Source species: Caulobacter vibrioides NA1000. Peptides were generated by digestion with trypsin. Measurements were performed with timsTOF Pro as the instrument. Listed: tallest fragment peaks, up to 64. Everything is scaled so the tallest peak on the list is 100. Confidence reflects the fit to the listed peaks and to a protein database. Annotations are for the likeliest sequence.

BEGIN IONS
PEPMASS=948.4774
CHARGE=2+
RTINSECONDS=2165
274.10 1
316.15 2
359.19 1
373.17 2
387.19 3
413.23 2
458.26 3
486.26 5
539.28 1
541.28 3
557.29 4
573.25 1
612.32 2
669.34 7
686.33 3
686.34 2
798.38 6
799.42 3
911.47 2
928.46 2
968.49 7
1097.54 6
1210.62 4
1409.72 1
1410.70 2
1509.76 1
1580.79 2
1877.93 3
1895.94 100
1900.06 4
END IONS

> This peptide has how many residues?
18 amino acid residues.

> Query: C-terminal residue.
R, arginine.

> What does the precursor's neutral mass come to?
1894.940 Da = 2 × (m/z − 1.00728).

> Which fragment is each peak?
int(SDA) at 274.10 | b3+ at 316.15 | a4+ at 359.19 | int(SDAV) at 373.17 | b4+ at 387.19 | y3+ at 413.23 | a5+ at 458.26 | b5+ at 486.26 | b6-H2O+ at 539.28 | y4+ at 541.28 | b6+ at 557.29 | y5+ at 612.32 | y6+ at 669.34 | b7+ at 686.33 | y7+ at 798.38 | b8+ at 799.42 | y8+ at 911.47 | b9+ at 928.46 | y9+ at 968.49 | y10+ at 1097.54 | y11+ at 1210.62 | y13+ at 1410.70 | y14+ at 1509.76 | y15+ at 1580.79 | prec+ at 1895.94

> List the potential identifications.
LSDAVAELEGIEGAQTHR
Certainty: 0.99